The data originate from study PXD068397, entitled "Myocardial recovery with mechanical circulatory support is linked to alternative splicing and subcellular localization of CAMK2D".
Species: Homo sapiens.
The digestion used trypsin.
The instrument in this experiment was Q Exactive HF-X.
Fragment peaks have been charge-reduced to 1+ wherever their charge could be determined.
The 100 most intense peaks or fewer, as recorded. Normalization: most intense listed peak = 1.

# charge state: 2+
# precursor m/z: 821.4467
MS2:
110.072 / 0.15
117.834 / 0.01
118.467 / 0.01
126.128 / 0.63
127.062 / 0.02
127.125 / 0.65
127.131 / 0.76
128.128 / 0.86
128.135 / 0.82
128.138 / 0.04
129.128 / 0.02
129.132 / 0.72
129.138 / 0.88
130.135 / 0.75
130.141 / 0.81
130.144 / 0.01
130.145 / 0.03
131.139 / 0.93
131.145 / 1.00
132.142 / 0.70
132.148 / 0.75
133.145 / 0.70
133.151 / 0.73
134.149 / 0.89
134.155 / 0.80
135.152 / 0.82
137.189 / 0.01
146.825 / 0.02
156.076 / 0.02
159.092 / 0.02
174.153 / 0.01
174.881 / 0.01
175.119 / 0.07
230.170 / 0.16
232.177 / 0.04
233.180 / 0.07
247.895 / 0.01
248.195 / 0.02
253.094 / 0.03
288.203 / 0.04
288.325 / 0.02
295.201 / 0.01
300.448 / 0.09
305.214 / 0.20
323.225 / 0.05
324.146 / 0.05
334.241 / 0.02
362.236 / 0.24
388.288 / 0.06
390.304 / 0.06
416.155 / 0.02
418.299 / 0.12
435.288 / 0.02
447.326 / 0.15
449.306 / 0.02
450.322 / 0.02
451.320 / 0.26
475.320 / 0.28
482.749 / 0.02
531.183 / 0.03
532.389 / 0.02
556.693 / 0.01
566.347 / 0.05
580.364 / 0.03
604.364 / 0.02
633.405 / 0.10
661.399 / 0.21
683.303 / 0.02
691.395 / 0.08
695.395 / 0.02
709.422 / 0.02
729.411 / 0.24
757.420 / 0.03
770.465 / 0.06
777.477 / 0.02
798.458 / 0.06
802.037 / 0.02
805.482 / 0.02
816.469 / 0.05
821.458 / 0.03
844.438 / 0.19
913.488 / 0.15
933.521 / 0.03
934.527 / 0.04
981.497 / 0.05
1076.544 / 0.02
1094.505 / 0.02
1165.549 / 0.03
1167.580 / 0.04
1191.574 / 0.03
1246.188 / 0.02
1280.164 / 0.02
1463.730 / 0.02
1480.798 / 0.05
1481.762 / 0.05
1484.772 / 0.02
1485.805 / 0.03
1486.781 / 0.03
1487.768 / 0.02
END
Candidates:
* [+304.2071]-GIWHN[+0.9840]YDK[+304.2071] (99%)
PTMs: a TMTpro tag on the N-terminus, deamidation on N5 and a TMTpro tag on K8
Chemical formula: C64[13C]14H114N14[15N]4O20
Calculated mass: 1640.8808 Da
Cleavages seen: 7 of 7
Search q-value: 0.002
From protein: Creatine kinase S-type, mitochondrial (CKMT2, P17540)
Protein positions: 250-257
Residues whose order the peaks leave open: none
Interpreted peaks: 451.320 = y1; 566.347 = y2; 729.411 = y3; 844.438 = y4; 981.497 = y5; 1167.580 = y6; 362.236 = b1; 475.320 = b2; 661.399 = b3; 798.458 = b4; 913.488 = b5; 1076.544 = b6; 1191.574 = b7; 334.241 = a1; 447.326 = a2; 633.405 = a3; 770.465 = a4; 253.094 = int. HN[+0.9840]; 324.146 = int. WH; 416.155 = int. HN[+0.9840]Y; 531.183 = int. HN[+0.9840]YD; 110.072 = H immonium; 159.092 = W immonium; 305.214 = cleaved tag; 126.128 = tag reporter; 127.125 = tag reporter; 127.131 = tag reporter; 128.128 = tag reporter; 128.135 = tag reporter; 128.138 = tag reporter; 129.128 = tag reporter; 129.132 = tag reporter; 129.138 = tag reporter; 130.135 = tag reporter; 130.141 = tag reporter; 130.144 = tag reporter; 130.145 = tag reporter; 131.139 = tag reporter; 131.145 = tag reporter; 132.142 = tag reporter; 132.148 = tag reporter; 133.145 = tag reporter; 133.151 = tag reporter; 134.149 = tag reporter; 134.155 = tag reporter; 135.152 = tag reporter